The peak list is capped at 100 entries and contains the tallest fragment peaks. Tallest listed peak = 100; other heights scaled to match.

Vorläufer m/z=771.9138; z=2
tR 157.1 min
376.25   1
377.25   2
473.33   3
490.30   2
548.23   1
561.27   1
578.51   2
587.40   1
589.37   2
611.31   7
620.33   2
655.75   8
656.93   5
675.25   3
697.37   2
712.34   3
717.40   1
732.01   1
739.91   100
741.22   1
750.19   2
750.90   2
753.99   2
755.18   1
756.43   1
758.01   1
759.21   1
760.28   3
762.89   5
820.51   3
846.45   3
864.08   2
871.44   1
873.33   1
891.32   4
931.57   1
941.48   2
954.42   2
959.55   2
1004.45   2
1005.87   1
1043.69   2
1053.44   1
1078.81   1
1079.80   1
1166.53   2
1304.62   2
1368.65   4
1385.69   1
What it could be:
1) [TMT6plex]-FLVQEIM[Oxidation]FDR	fairly high
Calculated monoisotopic mass: 1541.8115 Da
Mass error: +1.0 ppm
Explained intensity: 11%
Backbone bonds with an ion: 4 of 9
Organism: Homo sapiens
Neutral mass: 1541.813 Da
Order taken from the database: F1-V3, Q4-E5, M7-D9
Fragment annotation: prec-H2O^2 (762.89), b9 (1368.65), b5 (846.45), b2-NH3 (473.33), y7 (954.42), b3 (589.37), b6 (959.55)

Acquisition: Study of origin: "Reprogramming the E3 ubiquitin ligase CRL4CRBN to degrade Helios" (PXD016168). The sample comes from Homo sapiens. Conditions of this sample: run type: fraction series; strain: Jurkat; material: cells; health: T-cell acute lymphoblastic leukemia cell line; time: 4 hours; tmt channels: vehicle (DMSO) x3, ALV1 1 µM, ALV2 1 µM; fraction: 6. Enzyme: trypsin. Spectra were recorded on Orbitrap Fusion Lumos using CID fragmentation. Fragment tolerance: 0.5 m/z.